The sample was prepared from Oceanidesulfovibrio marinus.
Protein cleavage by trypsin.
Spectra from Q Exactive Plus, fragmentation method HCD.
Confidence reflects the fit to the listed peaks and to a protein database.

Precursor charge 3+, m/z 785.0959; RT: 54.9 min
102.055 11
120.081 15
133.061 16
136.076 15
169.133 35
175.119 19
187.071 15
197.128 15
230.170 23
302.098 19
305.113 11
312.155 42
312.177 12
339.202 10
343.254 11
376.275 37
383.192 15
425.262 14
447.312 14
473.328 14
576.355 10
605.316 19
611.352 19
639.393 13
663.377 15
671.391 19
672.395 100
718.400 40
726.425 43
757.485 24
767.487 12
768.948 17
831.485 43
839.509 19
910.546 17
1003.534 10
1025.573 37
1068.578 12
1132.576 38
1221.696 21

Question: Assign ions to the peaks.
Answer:
y1+ +R	175.119
y2+ +H	312.177
y3+ +I	425.262
y5+ +TI	639.393
y6+ +S	726.425
y7+ +L	839.509
y8+ +A	910.546
y9+ +D	1025.573
y11+ +PV	1221.696
y11++	611.352
b1+ +[TMT6plex]-L	343.254
b3+ +DM[Oxidation]	605.316
b4+ +L	718.400
b5+ +I	831.485
b7+ +N[Deamidated]G	1003.534
b8+ +E	1132.576
b5-CH4SO+	767.487
b8-CH4SO+	1068.578
PV-CO internal	169.133
GE internal	187.071
PV internal	197.128
N[Deamidated]GE internal	302.098
PVD internal	312.155
GEPV internal	383.192
immonium E	102.055
intact tag	230.170

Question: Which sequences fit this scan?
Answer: [TMT6plex]-LDM[Oxidation]LIN[Deamidated]GEPVDALSTIIHR
Match probability: 90%

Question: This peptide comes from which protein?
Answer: Elongation factor 4 (lepA, A0A6P1ZBW1), residues 487 to 505.

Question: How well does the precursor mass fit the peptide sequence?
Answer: theoretical_mz=785.0927; error=+4.1 ppm.

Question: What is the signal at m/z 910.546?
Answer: You are looking at y8+ at m/z 910.546, which corresponds to the last 8 residues (ALSTIIHR), charge 1+.